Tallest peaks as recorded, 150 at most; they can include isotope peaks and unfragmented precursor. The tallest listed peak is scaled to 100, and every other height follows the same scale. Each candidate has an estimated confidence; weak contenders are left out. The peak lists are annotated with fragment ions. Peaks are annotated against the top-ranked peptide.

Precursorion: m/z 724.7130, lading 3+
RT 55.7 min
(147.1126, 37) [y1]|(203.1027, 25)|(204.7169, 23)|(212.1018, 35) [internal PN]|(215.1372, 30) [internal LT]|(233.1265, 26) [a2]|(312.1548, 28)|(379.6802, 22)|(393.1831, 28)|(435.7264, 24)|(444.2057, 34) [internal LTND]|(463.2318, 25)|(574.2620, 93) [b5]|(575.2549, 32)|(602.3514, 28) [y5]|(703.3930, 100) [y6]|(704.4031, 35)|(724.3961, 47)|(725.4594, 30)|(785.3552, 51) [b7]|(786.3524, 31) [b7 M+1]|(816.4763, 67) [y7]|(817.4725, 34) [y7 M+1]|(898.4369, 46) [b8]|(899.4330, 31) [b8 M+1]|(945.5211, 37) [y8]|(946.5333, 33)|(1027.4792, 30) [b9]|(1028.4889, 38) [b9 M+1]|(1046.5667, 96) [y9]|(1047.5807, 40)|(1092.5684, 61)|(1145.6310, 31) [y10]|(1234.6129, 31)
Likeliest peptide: PYANQPNIEVTELTNDIIK
Confidence in the match: near certain, 99%
Other contenders: none
Formula: C96H154N24O33; Calculated mass: 2171.1110 Da; Mass error: +2.8 ppm; Bonds covered: 10 of 18; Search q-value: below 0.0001; Protein: DNA-directed RNA polymerase RpoA/D/Rpb3-type domain-containing protein (rpb-3, Q93338); Location: 2-20; Protein's organism: Caenorhabditis elegans; Order not shown by the fragments: P1-Q5, P6-N7, N15-I18

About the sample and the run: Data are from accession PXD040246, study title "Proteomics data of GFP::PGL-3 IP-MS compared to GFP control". Sampled organism(s): Caenorhabditis elegans. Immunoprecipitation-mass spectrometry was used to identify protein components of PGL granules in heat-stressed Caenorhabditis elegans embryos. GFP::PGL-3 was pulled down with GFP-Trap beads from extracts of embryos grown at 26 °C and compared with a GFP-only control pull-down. Experimental condition: material: embryos; treatment: heat stress (26 °C); extract: GFP-Trap immunoprecipitation. Digestion of the proteins employed trypsin. Instrument and fragmentation method: Orbitrap Exploris 480, HCD.